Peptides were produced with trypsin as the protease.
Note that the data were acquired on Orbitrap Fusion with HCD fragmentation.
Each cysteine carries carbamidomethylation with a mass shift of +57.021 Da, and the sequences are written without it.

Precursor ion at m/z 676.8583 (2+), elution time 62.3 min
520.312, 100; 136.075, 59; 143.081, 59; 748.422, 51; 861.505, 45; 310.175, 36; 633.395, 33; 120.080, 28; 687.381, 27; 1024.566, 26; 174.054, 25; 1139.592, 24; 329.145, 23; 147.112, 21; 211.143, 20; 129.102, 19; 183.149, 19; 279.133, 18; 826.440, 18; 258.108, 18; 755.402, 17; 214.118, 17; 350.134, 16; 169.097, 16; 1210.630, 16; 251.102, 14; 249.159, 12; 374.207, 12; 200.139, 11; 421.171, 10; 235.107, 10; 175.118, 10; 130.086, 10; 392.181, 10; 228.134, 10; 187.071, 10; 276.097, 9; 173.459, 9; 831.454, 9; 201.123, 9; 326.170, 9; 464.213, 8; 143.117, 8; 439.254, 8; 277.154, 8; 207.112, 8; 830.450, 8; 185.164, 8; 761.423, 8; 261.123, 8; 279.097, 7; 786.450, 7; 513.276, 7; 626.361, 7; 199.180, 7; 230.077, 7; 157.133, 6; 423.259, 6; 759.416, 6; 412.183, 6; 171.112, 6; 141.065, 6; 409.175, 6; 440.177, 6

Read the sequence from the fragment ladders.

The neutral mass of the precursor (m/z 676.8583, 2+) is 1351.702 Da.

The y series goes from the C-terminus, and its starting value is water plus a proton (19.018):
y1 147.112: +128.094 = K
y2 310.175: +163.063 = Y
y3 423.259: +113.084 = L/I
y4 520.312: +97.053 = P
y5 633.395: +113.083 = L/I
y6 748.422: +115.027 = D
y7 861.505: +113.083 = L/I
y8 1024.566: +163.061 = Y
y9 1139.592: +115.026 = D
y10 1210.630: +71.038 = A
Remaining mass between the last y ion and MH+: 142.08 = a mass that would fit A + A

b ions read from the N-terminal end; the starting point is a proton (1.007):
b2 143.081: +142.074 = a mass that would fit A + A
b3 214.118: +71.037 = A
b4 329.145: +115.027 = D

Reading, N- to C-terminus: <gap 142.074>ADYLDLPLYK (unresolved stretches are given as masses). L stands for leucine or isoleucine, which have the same mass.

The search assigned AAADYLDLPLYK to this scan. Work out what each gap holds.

AA weighs 142.074, for the gap of 142.074.
The whole peptide comes to 1351.702 Da, against 1351.702 measured.

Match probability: 99%
Peaks accounted for: y4 at 520.312, imm Y at 136.075, b2 at 143.081, y6 at 748.422, y7 at 861.505, y2 at 310.175, y5 at 633.395, y8 at 1024.566, y9 at 1139.592, b4 at 329.145, y1 at 147.112, internal LP at 211.143, y1-H2O at 129.102, internal LP-CO at 183.149, internal AAD at 258.108, b3 at 214.118, internal ADY at 350.134, y10 at 1210.630, internal DY-CO at 251.102, internal YL-CO at 249.159, internal PLY at 374.207, internal AADY at 421.171, y1-NH3 at 130.086, internal DYL at 392.181, internal AD at 187.071, internal DLP at 326.170, internal LDLP at 439.254, internal YL at 277.154, internal DY at 279.097, y3 at 423.259